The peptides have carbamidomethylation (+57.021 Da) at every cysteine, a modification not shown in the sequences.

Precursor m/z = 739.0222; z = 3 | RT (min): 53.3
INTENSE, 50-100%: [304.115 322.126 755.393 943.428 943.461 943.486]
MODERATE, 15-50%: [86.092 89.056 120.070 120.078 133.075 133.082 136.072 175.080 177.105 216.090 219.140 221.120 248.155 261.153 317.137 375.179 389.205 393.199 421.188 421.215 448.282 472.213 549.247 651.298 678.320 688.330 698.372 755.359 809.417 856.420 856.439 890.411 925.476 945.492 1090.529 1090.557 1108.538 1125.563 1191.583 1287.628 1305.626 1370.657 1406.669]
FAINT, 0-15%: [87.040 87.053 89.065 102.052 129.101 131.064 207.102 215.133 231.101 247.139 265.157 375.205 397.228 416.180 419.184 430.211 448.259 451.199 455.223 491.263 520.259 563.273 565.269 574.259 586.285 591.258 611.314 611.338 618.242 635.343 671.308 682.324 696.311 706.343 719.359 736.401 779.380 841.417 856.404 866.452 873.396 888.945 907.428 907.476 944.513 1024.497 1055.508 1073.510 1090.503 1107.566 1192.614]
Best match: SSFVQFLTNTFSTGSYSLTK 0.99
Modifications: none
Monoisotopic mass: 2214.0845 Da
Mass error: -17.9 ppm
Share of listed intensity explained: 29%
Protein: Cag pathogenicity island protein (cagA, Q8KZI6)
Position in protein: 1135-1154
Explained peaks: imm F = 120.08 | y1-H2O = 129.10 | int. FVQ = 375.21 | b4 = 421.22 | y4 = 448.28 | y5 = 611.34 | b6-H2O = 678.32 | y6 = 698.37 | y7 = 755.39 | b7 = 809.42 | y8 = 856.44 | y16-H2O++ = 888.95 | y9-H2O = 925.48 | y9 = 943.49 | b9 = 1024.50 | y19-H2O++ = 1055.51 | y10-NH3 = 1073.51 | y10 = 1090.53 | b10-H2O = 1107.57 | b10-NH3 = 1108.54 | b10 = 1125.56 | y11 = 1191.58 | y12-H2O = 1287.63 | y12 = 1305.63 | y13 = 1406.67

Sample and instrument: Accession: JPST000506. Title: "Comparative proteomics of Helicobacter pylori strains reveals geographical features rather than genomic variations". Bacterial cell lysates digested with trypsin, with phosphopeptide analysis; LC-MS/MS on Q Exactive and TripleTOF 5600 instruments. The sample: organism: Helicobacter pylori. Peptides were generated by digestion with trypsin.